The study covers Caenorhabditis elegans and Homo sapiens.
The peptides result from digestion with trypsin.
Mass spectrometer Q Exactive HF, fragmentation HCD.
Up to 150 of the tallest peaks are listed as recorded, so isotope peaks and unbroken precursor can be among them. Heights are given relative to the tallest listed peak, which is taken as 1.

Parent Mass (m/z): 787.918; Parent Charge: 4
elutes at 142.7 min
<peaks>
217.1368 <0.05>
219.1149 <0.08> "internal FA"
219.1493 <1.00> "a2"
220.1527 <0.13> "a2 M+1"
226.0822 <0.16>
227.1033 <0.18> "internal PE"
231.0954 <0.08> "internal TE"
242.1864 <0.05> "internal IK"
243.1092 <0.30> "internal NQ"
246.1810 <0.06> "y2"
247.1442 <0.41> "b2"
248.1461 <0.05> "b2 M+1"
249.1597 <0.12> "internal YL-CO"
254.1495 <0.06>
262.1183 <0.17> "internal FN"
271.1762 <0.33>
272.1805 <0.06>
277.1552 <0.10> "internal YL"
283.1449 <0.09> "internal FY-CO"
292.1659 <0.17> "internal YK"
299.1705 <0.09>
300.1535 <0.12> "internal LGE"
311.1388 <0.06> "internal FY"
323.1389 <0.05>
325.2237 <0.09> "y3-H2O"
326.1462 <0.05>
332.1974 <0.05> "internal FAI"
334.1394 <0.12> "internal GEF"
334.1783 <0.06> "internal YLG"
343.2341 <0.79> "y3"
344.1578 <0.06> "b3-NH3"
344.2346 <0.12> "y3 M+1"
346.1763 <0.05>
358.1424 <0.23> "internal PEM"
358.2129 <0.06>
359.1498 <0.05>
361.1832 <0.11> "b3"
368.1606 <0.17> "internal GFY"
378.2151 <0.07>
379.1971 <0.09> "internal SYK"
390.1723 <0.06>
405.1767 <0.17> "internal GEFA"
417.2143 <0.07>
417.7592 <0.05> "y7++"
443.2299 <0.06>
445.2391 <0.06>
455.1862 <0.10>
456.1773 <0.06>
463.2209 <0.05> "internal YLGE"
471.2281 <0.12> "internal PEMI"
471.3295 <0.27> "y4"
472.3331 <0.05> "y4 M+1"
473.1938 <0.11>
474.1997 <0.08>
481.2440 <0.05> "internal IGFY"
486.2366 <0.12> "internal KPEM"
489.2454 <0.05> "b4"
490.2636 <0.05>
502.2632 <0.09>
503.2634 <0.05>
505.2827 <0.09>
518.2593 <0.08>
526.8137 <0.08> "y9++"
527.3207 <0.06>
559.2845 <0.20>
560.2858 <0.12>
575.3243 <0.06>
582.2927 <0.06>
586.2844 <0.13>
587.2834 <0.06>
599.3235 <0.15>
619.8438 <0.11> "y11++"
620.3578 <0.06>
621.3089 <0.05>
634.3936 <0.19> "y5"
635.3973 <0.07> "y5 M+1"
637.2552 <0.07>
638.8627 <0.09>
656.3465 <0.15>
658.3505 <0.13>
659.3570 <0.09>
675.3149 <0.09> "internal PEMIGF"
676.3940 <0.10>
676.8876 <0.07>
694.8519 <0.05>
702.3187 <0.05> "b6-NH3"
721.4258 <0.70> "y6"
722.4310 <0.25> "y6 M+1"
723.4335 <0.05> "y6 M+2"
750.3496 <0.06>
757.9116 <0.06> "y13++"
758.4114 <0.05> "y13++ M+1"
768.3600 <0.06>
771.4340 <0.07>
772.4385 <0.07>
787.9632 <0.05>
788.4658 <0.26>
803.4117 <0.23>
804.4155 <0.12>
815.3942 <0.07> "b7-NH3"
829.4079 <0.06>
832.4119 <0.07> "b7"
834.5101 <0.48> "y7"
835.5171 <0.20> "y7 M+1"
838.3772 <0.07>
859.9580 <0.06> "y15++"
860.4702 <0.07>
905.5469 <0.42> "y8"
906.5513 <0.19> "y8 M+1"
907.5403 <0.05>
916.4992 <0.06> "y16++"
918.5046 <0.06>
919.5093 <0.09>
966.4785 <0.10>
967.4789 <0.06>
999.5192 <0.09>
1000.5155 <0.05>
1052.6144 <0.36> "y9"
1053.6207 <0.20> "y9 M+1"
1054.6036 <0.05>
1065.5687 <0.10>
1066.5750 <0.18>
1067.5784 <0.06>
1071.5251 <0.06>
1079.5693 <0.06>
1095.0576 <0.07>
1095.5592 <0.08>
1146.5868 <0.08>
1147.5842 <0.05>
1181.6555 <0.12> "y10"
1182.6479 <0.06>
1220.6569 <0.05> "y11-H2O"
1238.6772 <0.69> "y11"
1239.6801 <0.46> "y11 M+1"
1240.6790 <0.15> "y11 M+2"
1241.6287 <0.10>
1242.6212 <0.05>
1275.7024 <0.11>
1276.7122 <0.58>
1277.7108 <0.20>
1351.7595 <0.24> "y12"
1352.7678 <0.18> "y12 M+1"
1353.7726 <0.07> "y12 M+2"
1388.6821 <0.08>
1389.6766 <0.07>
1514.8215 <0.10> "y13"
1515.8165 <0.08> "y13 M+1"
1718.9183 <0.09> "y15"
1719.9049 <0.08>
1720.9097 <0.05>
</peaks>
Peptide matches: {"VFNQTEIKPEMIGFYLGEFAISYKPVK": 0.99}
PTMs: none | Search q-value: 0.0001 | Protein: Small ribosomal subunit protein uS19 (rps-15, Q9XVP0) | Location: 107-133 | Residues the ladder does not order: V1-F2, T5-I7, K8-M11, G13-F14, V26-K27